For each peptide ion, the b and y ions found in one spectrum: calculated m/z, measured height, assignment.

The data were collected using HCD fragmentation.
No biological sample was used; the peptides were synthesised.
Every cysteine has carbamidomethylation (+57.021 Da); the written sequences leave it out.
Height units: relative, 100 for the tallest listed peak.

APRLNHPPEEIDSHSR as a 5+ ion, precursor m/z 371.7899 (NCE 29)
(1069.491,9) y9
(972.438,18) y8
(843.396,30) y7
(714.353,14) y6
(689.384,30) b6
(601.269,55) y5
(583.775,28) y10++
(571.291,8) b10++
(552.325,11) b5
(535.249,63) y9++
(506.770,10) b9++
(486.242,59) y4
(422.201,3) y7++
(399.210,31) y3
(393.722,8) b7++
(389.519,63) y10+++
(357.680,7) y6++
(357.168,17) y9+++
(345.196,14) b6++
(301.138,19) y5++
(262.151,73) y2
(243.625,100) y4++
(200.109,55) y3++
(175.119,17) y1

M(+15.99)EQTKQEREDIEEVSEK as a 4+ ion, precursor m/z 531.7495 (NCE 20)
(881.402,2) b14++
(831.867,48) b13++
(767.346,50) b12++
(745.852,11) y12++
(720.341,27) y6
(702.825,72) b11++
(681.823,4) y11++
(659.652,19) y16+++
(646.283,43) b10++
(634.286,2) b5
(617.302,8) y10++
(616.638,13) y15+++
(591.298,85) y5
(587.937,8) b14+++
(573.951,6) y14+++
(554.914,40) b13+++
(540.269,4) y13+++
(524.248,2) b8++
(511.900,100) b12+++
(497.570,4) y12+++
(468.886,16) b11+++
(462.256,57) y4
(431.191,42) b10+++
(417.216,2) y7++
(405.144,1) b3
(363.187,63) y3
(360.674,12) y6++
(317.647,5) b5++
(296.153,11) y5++
(277.085,4) b2
(276.155,5) y2
(231.632,12) y4++
(147.113,7) y1

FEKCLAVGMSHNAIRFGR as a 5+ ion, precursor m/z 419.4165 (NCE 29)
(749.365,4) b6
(708.370,9) y13++
(678.328,7) b5
(672.851,10) y12++
(623.317,100) y11++
(594.806,17) y10++
(565.244,13) b4
(529.286,66) y9++
(485.770,25) y8++
(448.903,11) y12+++
(417.241,18) y7++
(415.880,29) y11+++
(405.213,2) b3
(396.873,9) y10+++
(379.209,4) y3
(360.219,2) y6++
(353.193,12) y9+++
(324.182,11) y8+++
(283.126,1) b4++
(277.118,6) b2
(175.119,4) y1

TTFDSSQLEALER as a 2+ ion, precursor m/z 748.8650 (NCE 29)
(1294.627,78) y11
(1147.559,100) y10
(1032.532,87) y9
(945.500,64) y8
(858.468,36) y7
(767.321,4) b7
(730.409,57) y6
(698.341,3) y12++
(647.817,15) y11++
(617.325,51) y5
(552.230,6) b5
(488.283,36) y4
(465.198,13) b4
(417.246,14) y3
(304.162,19) y2
(203.103,51) b2
(175.119,3) y1

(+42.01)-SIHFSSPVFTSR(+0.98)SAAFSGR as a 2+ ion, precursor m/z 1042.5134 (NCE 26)
(1704.834,23) y16
(1557.766,45) y15
(1470.734,25) y14
(1383.702,82) y13
(1187.580,25) y11
(1145.563,7) b10
(1044.515,17) b9
(1040.512,21) y10
(977.992,11) y18++
(939.464,12) y9
(921.450,55) y17++
(897.446,21) b8
(701.325,52) b6
(695.347,21) y7
(614.293,50) b5
(608.315,5) y6
(537.278,7) y5
(527.261,73) b4
(466.241,12) y4
(380.193,100) b3
(319.172,15) y3

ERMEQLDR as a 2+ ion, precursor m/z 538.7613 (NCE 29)
(902.404,88) b7
(791.372,27) y6
(787.377,10) b6
(674.293,10) b5
(660.331,11) y5
(546.234,18) b4
(531.289,22) y4
(474.240,100) y7++
(417.191,2) b3
(403.230,11) y3
(290.146,6) y2
(286.151,10) b2
(175.119,89) y1

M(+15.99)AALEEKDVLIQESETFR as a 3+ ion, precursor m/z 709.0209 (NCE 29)
(1336.674,5) y11
(1229.645,6) b11
(1122.579,14) y9
(1116.561,35) b10
(1009.495,50) y8
(1003.477,27) b9
(953.991,20) y16++
(918.473,15) y15++
(904.408,15) b8
(896.411,100) y7
(797.410,6) y13++
(768.352,62) y6
(639.310,47) y5
(558.784,6) b10++
(552.278,13) y4
(502.242,15) b9++
(452.708,13) b8++
(448.709,5) y7++
(423.235,15) y3
(322.187,5) y2
(290.117,25) b3
(219.080,42) b2
(175.119,7) y1

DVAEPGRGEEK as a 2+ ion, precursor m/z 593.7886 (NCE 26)
(1040.464,9) b10
(972.474,32) y9
(911.422,25) b9
(901.437,16) y8
(772.395,100) y7
(725.358,2) b7
(675.342,4) y6
(536.275,35) y10++
(486.741,61) y9++
(462.219,2) y4
(451.222,16) y8++
(415.182,22) b4
(386.701,23) y7++
(286.140,39) b3
(276.155,20) y2
(215.103,37) b2
(147.113,8) y1

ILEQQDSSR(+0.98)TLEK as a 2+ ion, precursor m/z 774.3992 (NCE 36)
(1321.623,5) y11
(1192.580,5) y10
(1064.522,14) y9
(936.463,22) y8
(901.426,4) b8
(821.436,20) y7
(734.404,10) y6
(727.362,2) b6
(661.315,1) y11++
(647.372,7) y5
(612.335,3) b5
(490.287,84) y4
(484.277,6) b4
(389.239,26) y3
(356.218,20) b3
(276.155,29) y2
(227.175,100) b2
(147.113,25) y1